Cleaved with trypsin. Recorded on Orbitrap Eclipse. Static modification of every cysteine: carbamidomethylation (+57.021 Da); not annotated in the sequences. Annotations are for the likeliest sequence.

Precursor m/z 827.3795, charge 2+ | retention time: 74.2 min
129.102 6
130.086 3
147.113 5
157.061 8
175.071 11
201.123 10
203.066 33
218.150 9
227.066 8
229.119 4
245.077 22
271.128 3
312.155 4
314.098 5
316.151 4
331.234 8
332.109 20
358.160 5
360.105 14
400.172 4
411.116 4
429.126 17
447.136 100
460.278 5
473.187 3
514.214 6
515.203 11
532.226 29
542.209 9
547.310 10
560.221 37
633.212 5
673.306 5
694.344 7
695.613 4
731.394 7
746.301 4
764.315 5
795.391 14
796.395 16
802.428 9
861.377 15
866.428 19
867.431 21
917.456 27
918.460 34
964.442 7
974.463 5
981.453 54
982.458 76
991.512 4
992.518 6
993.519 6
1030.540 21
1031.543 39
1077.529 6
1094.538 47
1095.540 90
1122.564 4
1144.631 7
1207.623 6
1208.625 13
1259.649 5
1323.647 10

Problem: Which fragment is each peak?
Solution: [(147.113, "y1 +K"), (218.150, "y2 +A"), (331.234, "y3 +L"), (460.278, "y4 +E"), (547.310, "y5 +S"), (694.344, "y6 +M(ox)"), (795.391, "y7 +T"), (866.428, "y8 +A"), (981.453, "y9 +D"), (1094.538, "y10 +I"), (1207.623, "y11 +I"), (203.066, "b2 +SD"), (332.109, "b3 +E"), (447.136, "b4 +D"), (560.221, "b5 +I"), (673.306, "b6 +I"), (129.102, "y1-H2O"), (130.086, "y1-NH3"), (201.123, "y2-NH3"), (731.394, "y7-CH4SO"), (802.428, "y8-CH4SO"), (917.456, "y9-CH4SO"), (1030.540, "y10-CH4SO"), (314.098, "b3-H2O"), (429.126, "b4-H2O"), (542.209, "b5-H2O"), (175.071, "a2"), (532.226, "a5"), (227.066, "int DE-H2O"), (229.119, "int DI"), (245.077, "int DE"), (358.160, "int EDI"), (360.105, "int DED"), (473.187, "int DEDI")]

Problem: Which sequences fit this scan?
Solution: SDEDIIDATM(ox)SELAK
Chance of being right: 0.99

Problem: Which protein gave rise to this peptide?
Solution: Phytoene dehydrogenase (KIW84_052927, A0A9D4WQ12, Pisum sativum), residues 470 to 484; the same sequence is also encoded elsewhere (other genes: 1).